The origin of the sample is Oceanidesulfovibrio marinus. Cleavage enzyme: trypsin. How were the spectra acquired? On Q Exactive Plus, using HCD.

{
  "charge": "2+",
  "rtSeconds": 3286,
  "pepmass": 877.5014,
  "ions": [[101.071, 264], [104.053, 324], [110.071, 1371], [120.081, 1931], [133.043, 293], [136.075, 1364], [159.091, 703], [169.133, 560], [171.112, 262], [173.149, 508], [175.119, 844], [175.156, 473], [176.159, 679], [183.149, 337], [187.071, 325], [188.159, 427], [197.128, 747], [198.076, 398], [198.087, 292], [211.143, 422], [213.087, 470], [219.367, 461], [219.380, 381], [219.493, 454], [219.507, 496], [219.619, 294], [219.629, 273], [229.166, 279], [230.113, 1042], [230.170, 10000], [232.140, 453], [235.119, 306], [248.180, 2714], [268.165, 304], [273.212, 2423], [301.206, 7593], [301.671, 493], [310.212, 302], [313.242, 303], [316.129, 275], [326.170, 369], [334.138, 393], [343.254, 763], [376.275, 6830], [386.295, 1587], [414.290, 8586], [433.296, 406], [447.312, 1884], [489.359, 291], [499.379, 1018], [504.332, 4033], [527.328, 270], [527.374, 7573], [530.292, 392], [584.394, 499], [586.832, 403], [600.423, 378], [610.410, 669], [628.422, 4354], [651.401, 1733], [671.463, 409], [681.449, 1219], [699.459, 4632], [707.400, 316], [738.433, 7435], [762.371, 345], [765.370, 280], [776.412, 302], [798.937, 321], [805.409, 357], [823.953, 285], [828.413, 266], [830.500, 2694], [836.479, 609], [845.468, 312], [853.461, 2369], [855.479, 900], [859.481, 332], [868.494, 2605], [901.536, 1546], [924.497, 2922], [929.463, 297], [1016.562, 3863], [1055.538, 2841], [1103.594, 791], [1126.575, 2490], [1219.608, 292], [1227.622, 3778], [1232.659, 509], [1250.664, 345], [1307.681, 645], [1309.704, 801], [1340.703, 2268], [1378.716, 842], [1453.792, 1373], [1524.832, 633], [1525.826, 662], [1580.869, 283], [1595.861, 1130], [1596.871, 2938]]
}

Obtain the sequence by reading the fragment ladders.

A precursor at m/z 877.5014 with charge 2+ means a neutral mass of 1752.988 Da.

From the C-terminus, the y series, with water plus one proton (19.018) as its origin:
y1 376.275: +357.257 = K(+229.16)
y2 447.312: +71.037 = A
y3 504.332: +57.020 = G
y4 651.401: +147.069 = F
y5 738.433: +87.032 = S
y6 853.461: +115.028 = D
y7 924.497: +71.036 = A
y8 1055.538: +131.041 = M
y9 1126.575: +71.037 = A
y10 1227.622: +101.047 = T
y11 1340.703: +113.081 = L/I
y12 1453.792: +113.089 = L/I
From: last y ion; to: whole peptide (MH+); difference: 300.20 = A with the terminal +229.16

Reading from the N-terminal end, the b series starts at a proton (1.007):
b1 301.206: +300.199 = A with the terminal +229.16
b2 414.290: +113.084 = L/I
b3 527.374: +113.084 = L/I
b4 628.422: +101.048 = T
b5 699.459: +71.037 = A
b6 830.500: +131.041 = M
b7 901.536: +71.036 = A
b8 1016.562: +115.026 = D
b9 1103.594: +87.032 = S
b10 1250.664: +147.070 = F
b11 1307.681: +57.017 = G
b12 1378.716: +71.035 = A
MH+ minus water minus the last b ion: 357.27 = K(+229.16)

[TMT6plex]-ALLTAMADSFGAK[TMT6plex] is the matched peptide, and its calculated mass is 1752.985 Da. Telling L from I takes more than these masses.

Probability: 99%
Fragment annotation: 376.28: y1; 447.31: y2; 504.33: y3; 651.40: y4; 738.43: y5; 853.46: y6; 924.50: y7; 1055.54: y8; 1126.58: y9; 1227.62: y10; 1340.70: y11; 1453.79: y12; 301.21: b1; 414.29: b2; 527.37: b3; 628.42: b4; 699.46: b5; 830.50: b6; 901.54: b7; 1016.56: b8; 1103.59: b9; 1250.66: b10; 1307.68: b11; 1378.72: b12; 610.41: b4-H2O; 681.45: b5-H2O; 1232.66: b10-H2O; 273.21: a1; 386.30: a2; 499.38: a3; 600.42: a4; 671.46: a5; 868.49: prec-H2O++; 187.07: internal AD; 104.05: imm. M; 120.08: imm. F; 230.17: tag ion